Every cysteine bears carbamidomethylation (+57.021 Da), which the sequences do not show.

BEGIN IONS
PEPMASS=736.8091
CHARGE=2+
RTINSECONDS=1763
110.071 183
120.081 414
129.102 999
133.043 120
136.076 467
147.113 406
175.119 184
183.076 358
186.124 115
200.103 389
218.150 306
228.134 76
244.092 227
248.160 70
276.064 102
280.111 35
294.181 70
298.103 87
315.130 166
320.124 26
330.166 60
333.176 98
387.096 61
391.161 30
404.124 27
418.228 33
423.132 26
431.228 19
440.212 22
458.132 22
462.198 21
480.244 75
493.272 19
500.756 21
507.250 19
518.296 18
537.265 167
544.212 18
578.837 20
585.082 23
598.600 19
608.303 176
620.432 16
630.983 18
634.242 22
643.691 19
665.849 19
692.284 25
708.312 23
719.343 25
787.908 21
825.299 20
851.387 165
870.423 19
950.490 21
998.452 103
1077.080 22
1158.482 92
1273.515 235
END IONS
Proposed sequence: AQDCFNEAGFDAK
Probability correct: 99%
Elemental formula: C62H89N17O23S
Mass error: -0.1 ppm
Explained intensity: 73%
Protein's organism: Capra hircus
Observed mass: 1471.604 Da
Peaks accounted for:
- 120.081: imm. F
- 129.102: y(1)-H2O
- 133.043: imm. C(cam)
- 147.113: y(1)
- 183.076: b(2)-NH3
- 200.103: b(2)
- 218.150: y(2)
- 244.092: internal QD
- 276.064: internal DC
- 298.103: b(3)-NH3
- 315.130: b(3)
- 320.124: internal GFD
- 333.176: y(3)
- 391.161: internal FNE
- 404.124: internal QDC
- 423.132: internal DCF
- 458.132: b(4)-NH3
- 462.198: internal FNEA
- 480.244: y(4)
- 537.265: y(5)
- 608.303: y(6)
- 692.284: y(12)-H2O++
- 851.387: y(8)
- 998.452: y(9)
- 1158.482: y(10)
- 1273.515: y(11)

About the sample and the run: The analysed material came from Capra hircus. Sample details: material: rumen fluid. Proteins were cut into peptides with trypsin. Data acquired on Q Exactive HF.